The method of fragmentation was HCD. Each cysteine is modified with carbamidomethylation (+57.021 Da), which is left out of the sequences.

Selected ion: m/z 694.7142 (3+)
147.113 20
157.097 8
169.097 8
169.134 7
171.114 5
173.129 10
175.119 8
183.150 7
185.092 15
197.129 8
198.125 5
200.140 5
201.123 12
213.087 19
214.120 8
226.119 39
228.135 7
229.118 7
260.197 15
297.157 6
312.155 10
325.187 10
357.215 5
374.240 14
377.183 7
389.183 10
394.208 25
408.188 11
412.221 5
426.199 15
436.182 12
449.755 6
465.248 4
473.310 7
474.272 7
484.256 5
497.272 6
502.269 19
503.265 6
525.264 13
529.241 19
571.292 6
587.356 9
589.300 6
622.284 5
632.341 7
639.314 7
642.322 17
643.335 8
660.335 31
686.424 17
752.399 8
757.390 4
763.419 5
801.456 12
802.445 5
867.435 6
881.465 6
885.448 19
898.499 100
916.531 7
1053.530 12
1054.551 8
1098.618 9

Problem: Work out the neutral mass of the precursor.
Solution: With 1.00728 as the proton mass, (m/z − 1.00728) × 3 = 2081.121 Da.

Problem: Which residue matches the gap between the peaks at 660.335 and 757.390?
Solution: Measured gap 97.055 versus residue mass 97.053: a match to proline (P).

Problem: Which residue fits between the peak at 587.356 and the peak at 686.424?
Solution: The residue mass of valine (V) is 99.068, which matches the gap of 99.068.

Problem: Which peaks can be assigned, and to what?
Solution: 898.50 = y8; 226.12 = int PQ; 660.34 = b7; 147.11 = y1; 502.27 = b5; 885.45 = b9; 213.09 = int PD; 642.32 = b7-H2O; 686.42 = y6; 260.20 = y2; 426.20 = int PDVN; 185.09 = b2; 374.24 = y3; 525.26 = int PDVNV; 801.46 = y7; 201.12 = int IS; 1053.53 = b11-H2O; 173.13 = int IS-CO; 389.18 = b4; 325.19 = int PQV; 312.16 = int PDV; 587.36 = y5; 1098.62 = y10; 214.12 = int VN; 157.10 = a2; 169.10 = int AP; 632.34 = a7; 473.31 = y4; 474.27 = a5; 639.31 = int PDVNVN; 228.14 = int QV; 881.47 = y8-NH3; 449.76 = y8^2; 589.30 = b6; 297.16 = int APQ; 867.44 = b9-H2O; 571.29 = b6-H2O; 412.22 = int PQVS; 357.22 = y3-NH3; 171.11 = int GI; 198.13 = int PQ-CO; 484.26 = b5-H2O; 200.14 = int QV-CO; 757.39 = b8

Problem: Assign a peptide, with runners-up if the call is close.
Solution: PSFGISAPQVSIPDVNVNLK 99%

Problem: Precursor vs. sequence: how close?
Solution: The m/z calculates to 694.7125, so the error is +2.4 ppm.

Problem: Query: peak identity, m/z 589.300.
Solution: Peak at m/z 589.300, assigned b6: the first 6 residues (PSFGIS), charge 1+.